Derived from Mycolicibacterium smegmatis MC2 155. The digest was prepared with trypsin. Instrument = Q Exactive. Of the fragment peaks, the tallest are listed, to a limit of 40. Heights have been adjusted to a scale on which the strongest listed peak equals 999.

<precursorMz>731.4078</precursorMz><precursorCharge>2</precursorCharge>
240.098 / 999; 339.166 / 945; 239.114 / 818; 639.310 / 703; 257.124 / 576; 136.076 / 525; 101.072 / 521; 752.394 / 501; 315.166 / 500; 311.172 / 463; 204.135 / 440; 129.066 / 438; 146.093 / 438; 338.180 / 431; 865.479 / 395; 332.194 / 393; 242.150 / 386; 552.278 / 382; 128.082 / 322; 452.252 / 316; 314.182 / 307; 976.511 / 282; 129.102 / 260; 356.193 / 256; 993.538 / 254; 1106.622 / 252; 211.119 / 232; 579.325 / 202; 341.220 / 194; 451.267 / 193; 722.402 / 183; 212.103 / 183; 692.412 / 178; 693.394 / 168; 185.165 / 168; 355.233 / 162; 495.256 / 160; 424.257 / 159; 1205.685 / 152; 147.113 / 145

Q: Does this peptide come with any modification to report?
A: Nope.

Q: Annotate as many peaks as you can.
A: 147.113: y1 +K; 204.135: y2 +G; 332.194: y3 +Q; 495.256: y4 +Y; 552.278: y5 +G; 639.310: y6 +S; 752.394: y7 +L; 865.479: y8 +L; 993.538: y9 +Q; 1106.622: y10 +I; 1205.685: y11 +V; 257.124: b2 +QQ; 356.193: b3 +V; 129.102: y1-H2O; 314.182: y3-H2O; 315.166: y3-NH3; 976.511: y9-NH3; 239.114: b2-H2O; 240.098: b2-NH3; 338.180: b3-H2O; 339.166: b3-NH3; 451.267: b4-H2O; 452.252: b4-NH3; 579.325: b5-H2O; 692.412: b6-H2O; 693.394: b6-NH3; 101.072: a1; 722.402: precursor-H2O++; 242.150: int(IQ); 341.220: int(QVI); 355.233: int(IQL); 136.076: imm. Y

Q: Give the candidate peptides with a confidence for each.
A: QQVIQLLSGYQGK
Estimated confidence: 99%

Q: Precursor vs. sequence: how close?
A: That is an error of +1.6 ppm, since the calculated m/z is 731.4066.

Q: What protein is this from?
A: ATP-dependent Clp protease ATP-binding subunit ClpC1 (clpC1, A0R574), residues 136 to 148.

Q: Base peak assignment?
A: The ion observed at m/z 240.098 is b2-NH3. It represents the first 2 residues (QQ), charge 1+ after loss of ammonia.